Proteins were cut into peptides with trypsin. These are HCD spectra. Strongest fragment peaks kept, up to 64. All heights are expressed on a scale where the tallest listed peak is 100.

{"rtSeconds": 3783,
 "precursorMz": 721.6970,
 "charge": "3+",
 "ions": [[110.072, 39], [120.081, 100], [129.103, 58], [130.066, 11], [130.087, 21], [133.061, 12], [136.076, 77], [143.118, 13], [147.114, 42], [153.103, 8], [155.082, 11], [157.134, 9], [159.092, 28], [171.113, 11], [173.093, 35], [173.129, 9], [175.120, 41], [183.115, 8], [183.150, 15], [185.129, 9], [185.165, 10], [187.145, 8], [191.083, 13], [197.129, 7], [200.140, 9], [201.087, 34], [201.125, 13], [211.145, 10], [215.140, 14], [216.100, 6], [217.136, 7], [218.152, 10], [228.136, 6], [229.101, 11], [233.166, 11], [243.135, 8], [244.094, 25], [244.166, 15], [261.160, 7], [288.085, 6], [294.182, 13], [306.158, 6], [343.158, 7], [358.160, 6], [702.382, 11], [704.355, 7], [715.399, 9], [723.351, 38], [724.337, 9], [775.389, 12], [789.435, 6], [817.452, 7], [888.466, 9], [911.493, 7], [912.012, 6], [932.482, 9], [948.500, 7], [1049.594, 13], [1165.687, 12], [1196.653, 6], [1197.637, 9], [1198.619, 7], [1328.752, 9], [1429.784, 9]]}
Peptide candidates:
1. AEVDDGFTYSIVRPTAFFK (highly likely, 90%)
Modifications: none | Molecular formula: C101H147N23O30 | Intensity explained: 43% | Cleavages seen: 8 of 18 | Observed mass: 2162.069 Da | Specificity: one end was not made by the enzyme
Ions assigned: imm F (120.081); imm Y (136.076); y1-18 (129.103); y1 (147.114); a2 (173.093); b2 (201.087); y1-17 (130.087); y2 (294.182); y10 (1165.687); y16^2+ (932.482); y11 (1328.752); y12 (1429.784); y12^2+ (715.399); y14^2+ (817.452); DDG internal (288.085)